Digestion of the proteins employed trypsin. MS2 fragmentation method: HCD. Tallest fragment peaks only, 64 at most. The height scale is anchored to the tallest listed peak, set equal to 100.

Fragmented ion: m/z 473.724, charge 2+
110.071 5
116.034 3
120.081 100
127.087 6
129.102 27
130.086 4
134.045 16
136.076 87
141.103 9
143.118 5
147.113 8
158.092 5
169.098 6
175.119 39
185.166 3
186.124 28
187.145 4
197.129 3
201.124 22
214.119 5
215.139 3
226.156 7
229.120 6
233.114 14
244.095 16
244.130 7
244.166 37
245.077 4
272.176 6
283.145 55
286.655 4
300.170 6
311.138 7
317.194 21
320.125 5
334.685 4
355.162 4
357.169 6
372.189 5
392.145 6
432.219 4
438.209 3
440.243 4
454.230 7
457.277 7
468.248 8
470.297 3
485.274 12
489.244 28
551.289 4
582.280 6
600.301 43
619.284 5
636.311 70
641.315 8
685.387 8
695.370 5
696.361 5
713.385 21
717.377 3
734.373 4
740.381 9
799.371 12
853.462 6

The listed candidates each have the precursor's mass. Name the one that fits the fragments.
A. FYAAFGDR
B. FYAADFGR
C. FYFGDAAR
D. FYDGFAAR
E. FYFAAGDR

C - FYFGDAAR. How many b and y ions match? 5 for A, 5 for B, 7 for C, 5 for D and 5 for E.

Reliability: confident, 99%
Fragment assignments:
imm. F	120.081
imm. Y	136.076
y1-NH3	158.092
y1	175.119
internal-GDA	244.095
a2	283.145
y3-NH3	300.170
b2	311.138
y3	317.194
internal-FGD	320.125
y4	432.219
y5	489.244
y6-NH3	619.284
y6	636.311
y7	799.371